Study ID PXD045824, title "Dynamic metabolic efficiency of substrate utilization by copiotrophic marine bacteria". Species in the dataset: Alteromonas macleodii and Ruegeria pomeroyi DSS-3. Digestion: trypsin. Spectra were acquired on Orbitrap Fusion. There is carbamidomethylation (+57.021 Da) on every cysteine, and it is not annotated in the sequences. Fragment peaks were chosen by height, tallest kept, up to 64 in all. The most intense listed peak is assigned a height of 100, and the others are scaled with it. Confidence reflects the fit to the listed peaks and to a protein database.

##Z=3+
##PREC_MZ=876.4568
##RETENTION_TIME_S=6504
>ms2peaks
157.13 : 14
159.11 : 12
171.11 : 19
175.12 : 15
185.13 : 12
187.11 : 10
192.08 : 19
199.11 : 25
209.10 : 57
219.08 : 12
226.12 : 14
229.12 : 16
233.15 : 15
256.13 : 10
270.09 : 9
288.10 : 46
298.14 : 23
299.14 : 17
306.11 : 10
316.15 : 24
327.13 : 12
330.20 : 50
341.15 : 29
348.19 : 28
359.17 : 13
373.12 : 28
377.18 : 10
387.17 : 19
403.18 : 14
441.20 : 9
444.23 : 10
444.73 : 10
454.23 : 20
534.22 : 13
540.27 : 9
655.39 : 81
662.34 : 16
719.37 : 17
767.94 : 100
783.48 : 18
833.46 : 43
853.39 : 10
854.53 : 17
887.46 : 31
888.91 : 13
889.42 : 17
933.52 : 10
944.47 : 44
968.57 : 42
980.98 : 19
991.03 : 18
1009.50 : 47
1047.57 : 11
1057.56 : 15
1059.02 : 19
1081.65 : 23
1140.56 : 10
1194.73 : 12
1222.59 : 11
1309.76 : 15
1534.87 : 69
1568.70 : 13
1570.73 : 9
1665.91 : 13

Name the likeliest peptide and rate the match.
1. MSSVEIDTVMPQDLINAKPAAAAVR, 0.99

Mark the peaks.
175.12 y1, 655.39 y7, 783.48 y8, 854.53 y9, 968.57 y10, 1081.65 y11, 1194.73 y12, 1309.76 y13, 1534.87 y15, 767.94 y15++, 1665.91 y16, 833.46 y16++, 933.52 y18++, 991.03 y19++, 1047.57 y20++, 219.08 b2, 306.11 b3, 534.22 b5, 288.10 b3-H2O, 387.17 b4-H2O, 159.11 int SV-CO, 171.11 int AV, 187.11 int SV, 226.12 int PQ, 229.12 int VE, 298.14 int SVE-H2O, 316.15 int SVE, 341.15 int PQD, 403.18 int SSVE, 454.23 int PQDL

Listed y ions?
y1, y7, y8, y9, y10, y11, y12, y13, y15, y16, y18, y19 and y20.

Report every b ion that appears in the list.
b2, b3 and b5.

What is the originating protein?
DNA-directed RNA polymerase subunit beta (rpoB, Q5LMQ5, Ruegeria pomeroyi), residues 499 to 523.